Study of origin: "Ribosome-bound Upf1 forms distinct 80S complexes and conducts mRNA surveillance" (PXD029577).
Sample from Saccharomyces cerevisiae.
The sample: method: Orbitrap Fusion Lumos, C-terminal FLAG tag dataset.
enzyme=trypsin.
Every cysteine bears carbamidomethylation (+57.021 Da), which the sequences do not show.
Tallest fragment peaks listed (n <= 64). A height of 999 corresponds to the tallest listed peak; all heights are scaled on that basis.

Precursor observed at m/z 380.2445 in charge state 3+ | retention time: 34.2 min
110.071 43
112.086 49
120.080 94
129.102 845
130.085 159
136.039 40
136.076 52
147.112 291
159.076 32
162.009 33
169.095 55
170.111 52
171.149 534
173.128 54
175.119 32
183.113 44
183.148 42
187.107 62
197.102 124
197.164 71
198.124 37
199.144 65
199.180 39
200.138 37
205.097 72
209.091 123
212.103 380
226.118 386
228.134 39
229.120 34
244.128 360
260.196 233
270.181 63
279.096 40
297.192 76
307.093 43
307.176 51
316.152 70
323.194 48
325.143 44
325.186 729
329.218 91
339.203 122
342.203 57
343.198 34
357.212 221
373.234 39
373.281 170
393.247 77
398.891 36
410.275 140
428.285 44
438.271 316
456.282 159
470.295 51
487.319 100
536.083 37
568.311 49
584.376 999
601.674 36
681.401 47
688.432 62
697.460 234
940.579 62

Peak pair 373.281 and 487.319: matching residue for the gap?
The spacing comes out at 114.038. That corresponds to asparagine (N), residue mass 114.043.

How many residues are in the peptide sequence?
A total of 10 residues.

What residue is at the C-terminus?
K (lysine).

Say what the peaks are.
147.112 [y1], 260.196 [y2], 373.281 [y3], 487.319 [y4], 584.376 [y5], 697.460 [y6], 940.579 [y8], 199.144 [b2], 129.102 [y1-H2O], 130.085 [y1-NH3], 470.295 [y4-NH3], 171.149 [a2], 325.186 [int(IPN)], 343.198 [int(VDK)], 357.212 [int(DKI)], 438.271 [int(IPNL)], 456.282 [int(VDKI)]

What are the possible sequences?
VVDKIPNLLK, very high, 99%

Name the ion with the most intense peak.
Identity of m/z 584.376: y5 - the last 5 residues (PNLLK), charge 1+.

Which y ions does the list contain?
y1, y2, y3, y4, y5, y6 and y8.

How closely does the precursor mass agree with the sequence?
Against the calculated m/z of 380.2447, the error is -0.4 ppm.